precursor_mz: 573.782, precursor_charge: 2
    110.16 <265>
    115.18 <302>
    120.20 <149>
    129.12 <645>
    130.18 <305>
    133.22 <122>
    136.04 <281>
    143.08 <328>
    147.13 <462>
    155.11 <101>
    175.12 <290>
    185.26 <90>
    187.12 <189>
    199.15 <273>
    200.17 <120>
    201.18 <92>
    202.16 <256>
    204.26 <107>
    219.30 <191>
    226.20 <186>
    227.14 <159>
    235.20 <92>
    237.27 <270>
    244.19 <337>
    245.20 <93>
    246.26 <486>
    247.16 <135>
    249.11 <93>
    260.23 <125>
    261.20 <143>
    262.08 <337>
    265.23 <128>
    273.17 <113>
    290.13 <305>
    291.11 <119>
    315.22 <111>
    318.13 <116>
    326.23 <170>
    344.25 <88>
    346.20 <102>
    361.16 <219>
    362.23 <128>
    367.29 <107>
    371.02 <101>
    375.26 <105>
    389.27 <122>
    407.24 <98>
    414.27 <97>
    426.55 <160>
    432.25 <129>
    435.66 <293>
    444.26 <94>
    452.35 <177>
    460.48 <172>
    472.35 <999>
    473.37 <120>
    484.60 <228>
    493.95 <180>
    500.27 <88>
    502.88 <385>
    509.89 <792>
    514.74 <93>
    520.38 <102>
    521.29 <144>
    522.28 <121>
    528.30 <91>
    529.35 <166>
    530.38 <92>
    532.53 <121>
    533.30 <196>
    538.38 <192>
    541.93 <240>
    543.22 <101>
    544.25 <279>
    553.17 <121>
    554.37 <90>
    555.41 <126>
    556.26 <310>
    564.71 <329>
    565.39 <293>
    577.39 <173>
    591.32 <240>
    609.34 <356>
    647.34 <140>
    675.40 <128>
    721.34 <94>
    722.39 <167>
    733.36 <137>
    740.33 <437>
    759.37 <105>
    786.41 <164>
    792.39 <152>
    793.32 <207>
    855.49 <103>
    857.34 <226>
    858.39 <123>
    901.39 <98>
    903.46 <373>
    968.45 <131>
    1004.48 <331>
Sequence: AATYMHPEVK
Probability correct: 99%
Close rivals: none
Elemental formula: C51H79N13O15S | Calculated monoisotopic mass: 1145.5539 Da | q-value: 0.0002 | Neutral mass: 1145.549 Da
Assigned peaks: 472.35 = y4, 129.12 = y1-H2O, 246.26 = y2, 147.13 = y1, 740.33 = y6, 502.88 = y8²⁺, 903.46 = y7, 609.34 = y5, 244.19 = b3, 1004.48 = y8, 564.71 = parent-H2O²⁺, 143.08 = b2, 115.18 = a2, 136.04 = imm Y, 110.16 = imm H, 591.32 = y5-H2O, 538.38 = y9²⁺ or b5, 226.20 = b3-H2O, 452.35 = y7²⁺, 722.39 = y6-H2O, 675.40 = b6, 389.27 = b4-H2O, 473.37 = y4 M+1, 375.26 = y3, 407.24 = b4, 901.39 = b8

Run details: The analysed material came from Salmonella phage SPN3US. Sample conditions: material: cells; medium: M9CA medium with glucose. Digestion was done with trypsin. The instrument used was Orbitrap Fusion Lumos. Fragments were measured at unit resolution, so match them within 0.5 m/z.